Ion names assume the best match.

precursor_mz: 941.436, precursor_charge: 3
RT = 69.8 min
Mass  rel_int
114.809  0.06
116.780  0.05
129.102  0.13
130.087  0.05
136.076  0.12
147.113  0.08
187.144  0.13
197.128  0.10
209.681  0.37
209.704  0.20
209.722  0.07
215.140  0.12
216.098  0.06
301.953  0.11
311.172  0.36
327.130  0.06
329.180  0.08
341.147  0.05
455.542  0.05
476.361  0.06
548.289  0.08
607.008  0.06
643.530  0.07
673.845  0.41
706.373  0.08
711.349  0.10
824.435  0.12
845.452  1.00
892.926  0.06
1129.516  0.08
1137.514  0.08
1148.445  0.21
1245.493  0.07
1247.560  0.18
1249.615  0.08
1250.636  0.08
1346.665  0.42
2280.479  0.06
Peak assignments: 147.11 y1 +K, 548.29 y5, 711.35 y6 +Y, 824.44 y7 +L, 1249.62 y11, 1346.67 y12 +P, 673.85 y12^2, 1247.56 y22^2, 215.14 b2 +IT, 329.18 b3 +N, 129.10 y1-18, 130.09 y1-17, 197.13 b2-18, 311.17 b3-18, 1129.52 b20-17^2, 187.14 a2, 216.10 internal TN, 327.13 internal PDN, 341.15 internal NPE, 136.08 Imm-Y
First choice: ITNPEEDGKTEM[Oxidation]DPPDNVLYC[Carbamidomethyl]GALK
Conf.: 0.90
PTMs: oxidation on M12 and carbamidomethylation on C21; Backbone bonds with an ion: 8 of 24; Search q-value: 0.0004

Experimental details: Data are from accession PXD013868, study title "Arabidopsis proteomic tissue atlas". Taxonomy: Arabidopsis thaliana. Conditions of this sample: strain: Columbia-0; genotype: wild type. The digesting enzyme was trypsin. Instrument used: Q Exactive HF. Fragmentation used: HCD.